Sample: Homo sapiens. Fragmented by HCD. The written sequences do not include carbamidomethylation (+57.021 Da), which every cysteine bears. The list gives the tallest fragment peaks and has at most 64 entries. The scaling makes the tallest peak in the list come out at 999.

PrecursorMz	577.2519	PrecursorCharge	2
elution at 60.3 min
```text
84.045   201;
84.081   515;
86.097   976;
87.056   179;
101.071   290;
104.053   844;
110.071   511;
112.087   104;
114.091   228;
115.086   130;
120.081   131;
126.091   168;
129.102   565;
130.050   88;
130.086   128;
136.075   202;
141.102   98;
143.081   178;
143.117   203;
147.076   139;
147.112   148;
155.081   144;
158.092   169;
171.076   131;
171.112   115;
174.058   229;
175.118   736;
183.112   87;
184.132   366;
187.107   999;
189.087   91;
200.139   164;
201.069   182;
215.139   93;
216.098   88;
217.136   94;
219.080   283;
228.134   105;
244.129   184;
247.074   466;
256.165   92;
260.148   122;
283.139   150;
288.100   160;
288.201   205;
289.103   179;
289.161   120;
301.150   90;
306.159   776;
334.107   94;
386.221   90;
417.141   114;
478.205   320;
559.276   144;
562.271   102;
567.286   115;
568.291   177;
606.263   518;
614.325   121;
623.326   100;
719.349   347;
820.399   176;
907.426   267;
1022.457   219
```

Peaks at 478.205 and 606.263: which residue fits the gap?
A difference of 128.058 is observed; it matches glutamine (Q), residue mass 128.059.

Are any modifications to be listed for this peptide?
No, there is none to report.

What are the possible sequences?
MDSTLQGDMR
Est. probability: 99%

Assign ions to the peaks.
84.045 (imm Q-NH3) | 86.097 (imm L/I) | 101.071 (imm Q) | 104.053 (imm M) | 112.087 (imm R-NH3) | 158.092 (y1-NH3) | 171.076 (ST-H2O internal) | 175.118 (y1) | 189.087 (ST internal) | 215.139 (TL internal) | 219.080 (a2) | 247.074 (b2) | 306.159 (y2) | 334.107 (b3) | 417.141 (b4-H2O) | 478.205 (y4) | 606.263 (y5) | 719.349 (y6) | 820.399 (y7) | 907.426 (y8) | 1022.457 (y9)

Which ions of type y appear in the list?
y1, y2, y4, y5, y6, y7, y8 and y9.

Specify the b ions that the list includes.
b2 and b3.